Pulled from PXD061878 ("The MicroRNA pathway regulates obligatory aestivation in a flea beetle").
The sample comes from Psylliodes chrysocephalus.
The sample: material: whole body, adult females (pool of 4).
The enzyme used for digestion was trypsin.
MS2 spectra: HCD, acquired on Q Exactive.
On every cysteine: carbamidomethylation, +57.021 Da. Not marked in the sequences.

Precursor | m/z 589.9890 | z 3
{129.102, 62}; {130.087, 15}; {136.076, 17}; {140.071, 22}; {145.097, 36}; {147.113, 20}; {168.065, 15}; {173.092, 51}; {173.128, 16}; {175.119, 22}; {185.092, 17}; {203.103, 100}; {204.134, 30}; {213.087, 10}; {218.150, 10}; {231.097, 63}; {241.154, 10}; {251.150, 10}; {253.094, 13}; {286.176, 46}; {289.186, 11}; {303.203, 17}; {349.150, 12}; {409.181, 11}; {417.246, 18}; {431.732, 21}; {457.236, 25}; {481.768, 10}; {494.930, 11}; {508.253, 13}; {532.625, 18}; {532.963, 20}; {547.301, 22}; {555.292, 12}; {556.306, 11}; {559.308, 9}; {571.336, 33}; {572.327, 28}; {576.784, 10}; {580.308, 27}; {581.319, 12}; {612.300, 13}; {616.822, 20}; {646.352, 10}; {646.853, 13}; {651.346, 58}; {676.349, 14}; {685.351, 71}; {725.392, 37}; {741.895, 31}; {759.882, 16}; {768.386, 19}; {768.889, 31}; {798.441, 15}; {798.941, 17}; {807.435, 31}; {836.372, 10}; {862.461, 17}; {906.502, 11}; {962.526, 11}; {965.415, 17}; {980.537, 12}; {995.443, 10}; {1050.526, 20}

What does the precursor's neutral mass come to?
1766.945 Da, i.e. (m/z − 1.00728) × 3.

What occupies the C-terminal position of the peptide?
Residue: lysine (K).

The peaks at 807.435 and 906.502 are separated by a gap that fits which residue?
Gap 99.067: valine (V), residue mass 99.068.

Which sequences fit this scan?
TALIHDGVVHGLHEAAK (near certain, 99%)

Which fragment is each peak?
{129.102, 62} y(1)-H2O+; {130.087, 15} y(1)-NH3+; {136.076, 17} unassigned; {140.071, 22} unassigned; {145.097, 36} y(3)++; {147.113, 20} y(1)+; {168.065, 15} unassigned; {173.092, 51} b(2)+; {173.128, 16} unassigned; {175.119, 22} unassigned; {185.092, 17} unassigned; {203.103, 100} unassigned; {204.134, 30} unassigned; {213.087, 10} unassigned; {218.150, 10} y(2)+; {231.097, 63} unassigned; {241.154, 10} unassigned; {251.150, 10} unassigned; {253.094, 13} unassigned; {286.176, 46} b(3)+; {289.186, 11} y(3)+; {303.203, 17} unassigned; {349.150, 12} unassigned; {409.181, 11} internal HDGV; {417.246, 18} unassigned; {431.732, 21} y(8)++; {457.236, 25} unassigned; {481.768, 10} unassigned; {494.930, 11} y(14)+++; {508.253, 13} unassigned; {532.625, 18} y(15)+++; {532.963, 20} y(15)+++ M+1; {547.301, 22} unassigned; {555.292, 12} y(5)+; {556.306, 11} y(16)+++; {559.308, 9} y(11)++; {571.336, 33} unassigned; {572.327, 28} unassigned; {576.784, 10} unassigned; {580.308, 27} unassigned; {581.319, 12} unassigned; {612.300, 13} unassigned; {616.822, 20} y(12)++; {646.352, 10} unassigned; {646.853, 13} unassigned; {651.346, 58} b(6)+; {676.349, 14} y(13)-H2O++; {685.351, 71} y(13)++; {725.392, 37} y(7)+; {741.895, 31} y(14)++; {759.882, 16} unassigned; {768.386, 19} unassigned; {768.889, 31} unassigned; {798.441, 15} y(15)++; {798.941, 17} y(15)++ M+1; {807.435, 31} b(8)+; {836.372, 10} unassigned; {862.461, 17} y(8)+; {906.502, 11} b(9)+; {962.526, 11} unassigned; {965.415, 17} unassigned; {980.537, 12} unassigned; {995.443, 10} unassigned; {1050.526, 20} unassigned
Apparently also in the isolation window: TEEDLKNEGVAYNVGK [z=3] - 204.13: y(2)+ | 231.10: b(2)+ | 303.20: y(3)+ | 417.25: y(4)+ | 580.31: y(5)+ | 1050.53: y(10)+